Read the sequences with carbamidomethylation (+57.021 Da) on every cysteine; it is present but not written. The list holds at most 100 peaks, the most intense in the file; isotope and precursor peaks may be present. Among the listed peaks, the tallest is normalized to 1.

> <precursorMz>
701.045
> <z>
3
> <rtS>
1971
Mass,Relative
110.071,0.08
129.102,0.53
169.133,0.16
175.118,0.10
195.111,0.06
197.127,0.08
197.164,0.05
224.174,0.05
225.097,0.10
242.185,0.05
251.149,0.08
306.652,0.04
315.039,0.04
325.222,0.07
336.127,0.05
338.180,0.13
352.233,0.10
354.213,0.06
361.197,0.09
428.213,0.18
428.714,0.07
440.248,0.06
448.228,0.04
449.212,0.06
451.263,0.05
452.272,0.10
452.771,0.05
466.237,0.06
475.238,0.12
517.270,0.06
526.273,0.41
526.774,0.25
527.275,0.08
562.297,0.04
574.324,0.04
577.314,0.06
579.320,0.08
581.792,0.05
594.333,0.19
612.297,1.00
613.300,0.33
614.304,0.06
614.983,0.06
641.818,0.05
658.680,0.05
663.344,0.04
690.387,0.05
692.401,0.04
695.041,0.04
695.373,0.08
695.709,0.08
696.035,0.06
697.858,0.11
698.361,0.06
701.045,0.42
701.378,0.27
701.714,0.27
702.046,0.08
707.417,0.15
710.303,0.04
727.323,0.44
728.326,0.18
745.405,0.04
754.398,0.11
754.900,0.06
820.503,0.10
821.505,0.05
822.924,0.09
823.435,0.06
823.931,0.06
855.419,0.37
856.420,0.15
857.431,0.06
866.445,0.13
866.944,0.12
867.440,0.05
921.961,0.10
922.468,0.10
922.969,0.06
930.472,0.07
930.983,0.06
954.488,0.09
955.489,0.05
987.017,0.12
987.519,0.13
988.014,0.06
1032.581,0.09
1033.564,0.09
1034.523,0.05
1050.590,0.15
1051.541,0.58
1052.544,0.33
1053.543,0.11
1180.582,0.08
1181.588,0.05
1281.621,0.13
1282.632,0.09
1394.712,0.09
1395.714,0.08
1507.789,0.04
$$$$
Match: KLQSHLLTEPVKDHNWR [99%]
Modifications: none | Share of listed intensity explained: 86% | Bond coverage: 16 of 16 | Taxon: Homo sapiens | Order not fixed by the main ion series: none
What each peak is: 612.297 y4, 1051.541 y8, 727.323 y5, 701.045 precursor^3, 526.273 y8^2, 855.419 y6, 613.300 y4 isotope, 1052.544 y8 isotope, 701.378 precursor^3 isotope, 701.714 precursor^3 2nd isotope, 526.774 y8^2 isotope, 594.333 b5, 428.213 y6^2, 728.326 y5 isotope, 169.133 internal PV-CO, 707.417 b6, 856.420 y6 isotope, 1050.590 b9, 1281.621 y10, 866.445 y14^2, 987.519 y16^2 isotope, 338.180 internal SHL, 866.944 y14^2 isotope, 987.017 y16^2, 475.238 y3, 754.398 y12^2, 1053.543 y8 2nd isotope, 697.858 y11^2, 921.961 y15-NH3^2, 352.233 b3-H2O, 175.118 y1, 225.097 internal SH, 452.272 b8-H2O^2, 820.503 b7, 922.468 y15-NH3^2 isotope, 361.197 y2, 1394.712 y11, 1282.632 y10 isotope, 1033.564 b9-NH3, 1032.581 b9-H2O, 954.488 y7, 822.924 y13^2, 695.373 precursor-NH3^3, 702.046 precursor^3 3rd isotope, 251.149 internal HL, 695.709 precursor-NH3^3 isotope, 110.071 imm. H, 197.127 internal PV, 527.275 y8^2 2nd isotope, 1180.582 y9, 1395.714 y11 isotope, 325.222 internal PVK, 930.472 y15^2, 428.714 y6^2 isotope, 354.213 b6^2, 698.361 y11^2 isotope, 922.969 y15-NH3^2 2nd isotope, 517.270 y8-H2O^2, 988.014 y16^2 2nd isotope, 466.237 internal LQSH, 754.900 y12^2 isotope, 614.304 y4 2nd isotope, 440.248 b4-NH3, 867.440 y14^2 2nd isotope, 581.792 y9-H2O^2, 1181.588 y9 isotope, 955.489 y7 isotope, 452.771 b8-H2O^2 isotope, 224.174 b2-H2O, 242.185 b2, 451.263 internal SHLL, 690.387 b6-NH3, 821.505 b7 isotope, 695.041 precursor-H2O^3, 574.324 b10^2, 1507.789 y12, 306.652 y4^2, 710.303 y5-NH3

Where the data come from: This one is from Homo sapiens. Peptide fragmentation: HCD.